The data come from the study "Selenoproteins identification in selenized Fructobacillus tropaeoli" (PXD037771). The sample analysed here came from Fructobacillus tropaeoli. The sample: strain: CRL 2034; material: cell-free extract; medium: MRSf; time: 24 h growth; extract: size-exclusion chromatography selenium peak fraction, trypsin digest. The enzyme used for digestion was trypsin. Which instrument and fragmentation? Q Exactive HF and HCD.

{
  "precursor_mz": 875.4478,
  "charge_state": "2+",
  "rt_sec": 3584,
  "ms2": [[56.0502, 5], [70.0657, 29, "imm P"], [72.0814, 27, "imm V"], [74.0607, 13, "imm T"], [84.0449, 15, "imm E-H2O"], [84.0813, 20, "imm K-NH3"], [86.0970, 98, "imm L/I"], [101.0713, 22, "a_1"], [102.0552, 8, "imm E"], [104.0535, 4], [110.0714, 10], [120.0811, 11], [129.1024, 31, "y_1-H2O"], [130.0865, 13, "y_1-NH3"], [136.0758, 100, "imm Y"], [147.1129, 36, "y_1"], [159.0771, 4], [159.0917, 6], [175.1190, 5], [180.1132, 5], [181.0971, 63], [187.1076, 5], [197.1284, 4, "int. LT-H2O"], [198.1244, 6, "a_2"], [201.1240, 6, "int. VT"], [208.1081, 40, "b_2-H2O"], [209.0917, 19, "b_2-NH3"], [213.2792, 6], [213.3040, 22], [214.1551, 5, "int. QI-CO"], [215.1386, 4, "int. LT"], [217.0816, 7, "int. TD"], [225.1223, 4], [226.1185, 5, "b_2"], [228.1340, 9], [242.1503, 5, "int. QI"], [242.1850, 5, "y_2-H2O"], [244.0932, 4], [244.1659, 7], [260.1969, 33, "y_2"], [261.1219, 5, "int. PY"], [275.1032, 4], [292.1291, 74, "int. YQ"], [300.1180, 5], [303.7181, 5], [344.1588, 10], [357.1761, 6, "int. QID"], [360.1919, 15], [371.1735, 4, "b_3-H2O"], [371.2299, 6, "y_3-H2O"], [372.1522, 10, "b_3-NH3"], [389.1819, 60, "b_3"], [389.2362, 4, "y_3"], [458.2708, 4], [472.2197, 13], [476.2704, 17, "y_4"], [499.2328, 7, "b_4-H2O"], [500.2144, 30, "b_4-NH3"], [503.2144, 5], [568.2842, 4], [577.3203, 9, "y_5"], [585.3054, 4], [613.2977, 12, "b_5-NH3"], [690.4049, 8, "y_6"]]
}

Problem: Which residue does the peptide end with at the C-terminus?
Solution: The residue is lysine (K).

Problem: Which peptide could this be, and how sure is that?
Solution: QPYQIDVTDLTSELK - firm